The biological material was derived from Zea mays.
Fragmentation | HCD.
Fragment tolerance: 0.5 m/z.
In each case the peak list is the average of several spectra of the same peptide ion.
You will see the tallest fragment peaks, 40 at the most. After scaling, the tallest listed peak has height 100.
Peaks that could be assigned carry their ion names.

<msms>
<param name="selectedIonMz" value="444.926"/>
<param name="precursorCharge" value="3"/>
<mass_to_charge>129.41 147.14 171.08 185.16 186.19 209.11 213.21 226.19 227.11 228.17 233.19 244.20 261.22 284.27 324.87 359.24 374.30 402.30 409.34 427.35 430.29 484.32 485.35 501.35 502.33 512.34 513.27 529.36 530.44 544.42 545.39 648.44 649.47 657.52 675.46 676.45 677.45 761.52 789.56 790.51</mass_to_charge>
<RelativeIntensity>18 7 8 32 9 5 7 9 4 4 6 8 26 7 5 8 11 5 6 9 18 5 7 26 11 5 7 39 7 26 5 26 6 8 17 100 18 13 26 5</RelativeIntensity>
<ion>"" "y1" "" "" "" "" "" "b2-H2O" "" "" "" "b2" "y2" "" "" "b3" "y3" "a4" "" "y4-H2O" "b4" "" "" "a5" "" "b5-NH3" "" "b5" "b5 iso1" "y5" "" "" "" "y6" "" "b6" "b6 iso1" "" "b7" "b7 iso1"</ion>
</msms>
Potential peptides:
#1 SRDAVFIVALNK | 99%
PTMs: none
Bonds covered: 9 of 11
Stretches of unproven order: S1-R2, V8-A9